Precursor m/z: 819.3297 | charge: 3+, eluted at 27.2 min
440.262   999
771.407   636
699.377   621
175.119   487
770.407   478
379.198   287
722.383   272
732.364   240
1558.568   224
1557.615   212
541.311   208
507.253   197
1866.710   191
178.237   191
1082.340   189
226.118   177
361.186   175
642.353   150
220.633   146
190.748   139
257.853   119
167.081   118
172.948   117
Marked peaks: 175.119 is y1 +R | 440.262 is y4 +PPA | 220.633 is y4²⁺ | 541.311 is y5 +T | 642.353 is y6 +T | 699.377 is y7 +G | 770.407 is y8 +A | 226.118 is b3 +AGP | 507.253 is b6 +PPS | 732.364 is b9 +PGA | 379.198 is int PPPS
Peptide call: AGPPPSPGAPS(ph)DDDDDDAGTTPPAR
Confidence: 0.90
Mods: phosphorylation on S11 | Monoisotopic mass: 2454.9813 Da | Intensity explained: 61% | Cleavages seen: 9 of 24 | Neutral mass: 2454.967 Da | Order not shown by the fragments: A1-P3, P4-S6, P7-A9, P10-D17, P22-A24

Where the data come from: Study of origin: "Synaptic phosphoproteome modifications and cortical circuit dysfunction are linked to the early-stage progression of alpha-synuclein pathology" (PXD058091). This one is from Mus musculus. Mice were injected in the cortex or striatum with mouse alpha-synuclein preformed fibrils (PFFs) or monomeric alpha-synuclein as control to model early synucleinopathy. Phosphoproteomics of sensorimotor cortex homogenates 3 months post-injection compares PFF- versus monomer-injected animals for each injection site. Sample details: strain: C57; material: sensorimotor cortex homogenate; treatment: alpha-synuclein preformed fibrils; time: 3 months post-injection; extract: phosphopeptide enrichment (PolyMAC). enzyme=trypsin. Data were collected with HCD fragmentation on Orbitrap Fusion Lumos.